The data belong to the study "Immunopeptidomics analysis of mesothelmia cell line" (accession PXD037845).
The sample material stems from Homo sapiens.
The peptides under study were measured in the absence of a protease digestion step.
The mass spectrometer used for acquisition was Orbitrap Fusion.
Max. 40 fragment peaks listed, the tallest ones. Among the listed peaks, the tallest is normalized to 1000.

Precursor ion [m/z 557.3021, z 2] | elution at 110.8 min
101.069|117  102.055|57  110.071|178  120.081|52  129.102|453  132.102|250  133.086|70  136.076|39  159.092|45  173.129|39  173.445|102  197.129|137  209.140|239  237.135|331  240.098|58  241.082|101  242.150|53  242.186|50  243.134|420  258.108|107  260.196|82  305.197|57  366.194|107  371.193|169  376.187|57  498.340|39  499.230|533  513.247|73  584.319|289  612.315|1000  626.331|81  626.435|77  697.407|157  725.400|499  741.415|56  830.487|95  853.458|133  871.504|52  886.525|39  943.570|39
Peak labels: b5+ = 612.315, b4+ = 499.230, b6+ = 725.400, y2-H2O+ = 243.134, b2+ = 237.135, a5+ = 584.319, y1+ = 132.102, a2+ = 209.140, imm(H) = 110.071, y3-H2O+ = 371.193, a6+ = 697.407, b7+ = 853.458, internal QE = 258.108, b3-H2O+ = 366.194, internal QE-H2O = 240.098, imm(E) = 102.055, internal FDL = 376.187, internal IQ = 242.150, imm(F) = 120.081
Leading candidate: HVFDLIQEL [99%]
Mods: none | Molecular formula: C52H80N12O15 | Monoisotopic mass: 1112.5866 Da | Mass error: +2.7 ppm | Intensity explained: 72% | Cleavages seen: 6 of 8 | Source protein: Sister chromatid cohesion protein PDS5 homolog A (PDS5A, Q29RF7) | Protein's organism: Homo sapiens